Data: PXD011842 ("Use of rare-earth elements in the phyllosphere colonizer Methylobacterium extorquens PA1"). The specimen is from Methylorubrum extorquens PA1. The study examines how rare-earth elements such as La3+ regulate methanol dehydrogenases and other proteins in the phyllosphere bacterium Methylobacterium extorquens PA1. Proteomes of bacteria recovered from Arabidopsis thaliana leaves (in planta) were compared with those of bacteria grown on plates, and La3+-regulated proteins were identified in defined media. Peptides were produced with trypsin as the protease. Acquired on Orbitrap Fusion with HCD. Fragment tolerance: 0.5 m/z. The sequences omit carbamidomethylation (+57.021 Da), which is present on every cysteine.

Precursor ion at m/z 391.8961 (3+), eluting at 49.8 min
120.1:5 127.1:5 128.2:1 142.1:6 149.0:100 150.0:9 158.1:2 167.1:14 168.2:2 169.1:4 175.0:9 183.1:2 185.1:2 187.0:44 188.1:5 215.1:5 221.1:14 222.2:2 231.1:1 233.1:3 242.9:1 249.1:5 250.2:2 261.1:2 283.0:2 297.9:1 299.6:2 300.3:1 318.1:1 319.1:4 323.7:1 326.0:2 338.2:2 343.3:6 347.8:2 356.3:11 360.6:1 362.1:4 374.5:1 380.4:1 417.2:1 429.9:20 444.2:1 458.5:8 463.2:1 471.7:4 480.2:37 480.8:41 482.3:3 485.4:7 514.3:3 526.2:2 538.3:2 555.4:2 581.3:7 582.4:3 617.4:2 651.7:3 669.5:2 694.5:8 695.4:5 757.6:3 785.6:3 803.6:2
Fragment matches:
- 175.0: y1
- 343.3: y3
- 299.6: y5++
- 356.3: y6++
- 429.9: y7++
- 480.2: y8++
- 215.1: b2
- 482.3: y4-NH3
- 694.5: y6-NH3
- 187.0: a2
- 120.1: imm. F
Call: DVTFLVRPAR
Conf.: 0.99
Calculated mass: 1172.6666 Da | Precursor mass error: -0.1 ppm | Matched intensity: 33% | Backbone bonds with an ion: 6 of 9 | Observed mass: 1172.666 Da